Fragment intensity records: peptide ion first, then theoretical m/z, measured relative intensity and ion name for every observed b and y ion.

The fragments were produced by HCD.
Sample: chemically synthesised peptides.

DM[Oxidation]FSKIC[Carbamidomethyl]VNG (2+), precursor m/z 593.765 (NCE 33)
190.082	45	y2
263.070	100	b2
289.151	7	y3
410.138	18	b3
449.181	8	y4
449.694	14	b7++
497.170	11	b4
499.228	3	b8++
562.265	7	y5
625.265	5	b5
690.360	9	y6
738.349	13	b6
777.392	18	y7
898.380	18	b7
924.461	25	y8
997.448	8	b8

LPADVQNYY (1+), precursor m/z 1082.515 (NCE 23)
211.144	2	b2
345.145	1	y2
397.208	8	b4
459.187	3	y3
496.277	32	b5
587.246	21	y4
624.335	56	b6
686.314	5	y5
738.378	48	b7
801.341	3	y6
872.378	2	y7
901.441	100	b8
969.431	17	y8

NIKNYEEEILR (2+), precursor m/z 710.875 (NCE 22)
228.134	20	b2
597.312	100	y9++
1065.521	60	y8
1193.616	40	y9

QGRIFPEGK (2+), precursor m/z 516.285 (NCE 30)
147.113	32	y1
204.134	100	y2
301.674	4	b5++
333.177	2	y3
342.188	7	b3
350.200	5	b6++
430.230	39	y4
443.233	5	b8++
452.256	1	y8++
455.272	6	b4
577.298	8	y5
602.341	53	b5
690.382	1	y6
699.394	2	b6
828.436	87	b7
885.458	31	b8

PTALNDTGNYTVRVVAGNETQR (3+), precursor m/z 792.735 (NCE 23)
199.108	29	b2
270.145	29	b3
383.229	29	b4
612.299	14	b6
775.369	14	y7
832.429	29	y15++
882.953	57	y16++
940.466	43	y17++
997.488	100	y18++
1054.030	43	y19++
1089.549	71	y20++
1140.072	29	y21++